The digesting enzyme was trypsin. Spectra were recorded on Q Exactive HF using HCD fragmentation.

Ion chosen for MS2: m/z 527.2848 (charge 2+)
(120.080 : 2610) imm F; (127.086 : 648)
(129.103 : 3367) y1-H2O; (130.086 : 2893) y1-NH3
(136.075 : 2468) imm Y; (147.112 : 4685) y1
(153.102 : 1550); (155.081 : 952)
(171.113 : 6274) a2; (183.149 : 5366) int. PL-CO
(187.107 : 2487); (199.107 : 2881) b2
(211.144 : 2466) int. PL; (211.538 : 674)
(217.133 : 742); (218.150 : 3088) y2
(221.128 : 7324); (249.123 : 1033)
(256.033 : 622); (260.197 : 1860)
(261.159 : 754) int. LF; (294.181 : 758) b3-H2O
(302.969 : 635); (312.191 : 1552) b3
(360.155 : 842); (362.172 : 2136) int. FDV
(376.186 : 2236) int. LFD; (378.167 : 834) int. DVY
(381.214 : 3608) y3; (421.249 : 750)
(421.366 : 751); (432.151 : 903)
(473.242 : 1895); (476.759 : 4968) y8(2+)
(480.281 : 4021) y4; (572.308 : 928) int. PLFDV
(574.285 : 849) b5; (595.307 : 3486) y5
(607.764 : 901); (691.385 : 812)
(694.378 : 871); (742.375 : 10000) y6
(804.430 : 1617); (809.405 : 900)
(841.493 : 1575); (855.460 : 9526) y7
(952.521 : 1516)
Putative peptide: TPLFDVYAK
Chance of being right: 99%
Competing matches: nothing close
PTMs: none
Formula: C51H76N10O14
Theoretical neutral mass: 1052.5542 Da
Explained intensity: 72%
Residues the ladder does not order: none